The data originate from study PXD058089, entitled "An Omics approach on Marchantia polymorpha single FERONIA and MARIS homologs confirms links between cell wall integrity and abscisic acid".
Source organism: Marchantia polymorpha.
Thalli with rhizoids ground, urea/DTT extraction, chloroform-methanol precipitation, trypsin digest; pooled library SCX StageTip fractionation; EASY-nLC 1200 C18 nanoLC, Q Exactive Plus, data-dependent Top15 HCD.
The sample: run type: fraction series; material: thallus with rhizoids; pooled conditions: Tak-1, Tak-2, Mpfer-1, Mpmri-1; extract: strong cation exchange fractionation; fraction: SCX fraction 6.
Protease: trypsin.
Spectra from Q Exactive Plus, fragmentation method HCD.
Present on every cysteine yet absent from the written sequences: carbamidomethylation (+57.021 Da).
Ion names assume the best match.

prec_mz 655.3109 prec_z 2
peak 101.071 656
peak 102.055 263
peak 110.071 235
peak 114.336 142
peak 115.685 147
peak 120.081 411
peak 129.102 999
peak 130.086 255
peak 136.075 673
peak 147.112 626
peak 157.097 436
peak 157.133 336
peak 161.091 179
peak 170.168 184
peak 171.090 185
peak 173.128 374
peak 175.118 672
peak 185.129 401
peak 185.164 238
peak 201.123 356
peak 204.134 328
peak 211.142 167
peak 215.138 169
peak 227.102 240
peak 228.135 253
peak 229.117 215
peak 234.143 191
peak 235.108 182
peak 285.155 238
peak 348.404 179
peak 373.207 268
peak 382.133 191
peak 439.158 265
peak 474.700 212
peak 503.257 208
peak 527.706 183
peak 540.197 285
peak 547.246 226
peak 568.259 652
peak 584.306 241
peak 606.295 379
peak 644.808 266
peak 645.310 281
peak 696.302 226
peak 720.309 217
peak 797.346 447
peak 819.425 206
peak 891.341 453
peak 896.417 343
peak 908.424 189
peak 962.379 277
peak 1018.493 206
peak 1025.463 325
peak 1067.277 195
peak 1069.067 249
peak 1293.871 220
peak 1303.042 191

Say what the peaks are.
101.071: imm Q, 102.055: imm E, 129.102: a2, 130.086: y1-NH3, 147.112: y1, 157.097: b2, 234.143: y2, 285.155: b3, 503.257: y4-CH4SO, 568.259: y9-H2O 2+, 696.302: y5, 797.346: y6, 896.417: y7, 1025.463: y8

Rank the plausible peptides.
GVQEVTEWM(ox)SK [near certain]

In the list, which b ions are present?
b2 and b3.

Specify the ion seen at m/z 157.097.
The ion at m/z 157.097 is b2, corresponding to the first 2 residues (GV), charge 1+.

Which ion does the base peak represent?
At m/z 129.102: a2, corresponding to the first 2 residues (GV), charge 1+, minus CO.

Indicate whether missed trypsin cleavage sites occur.
None present.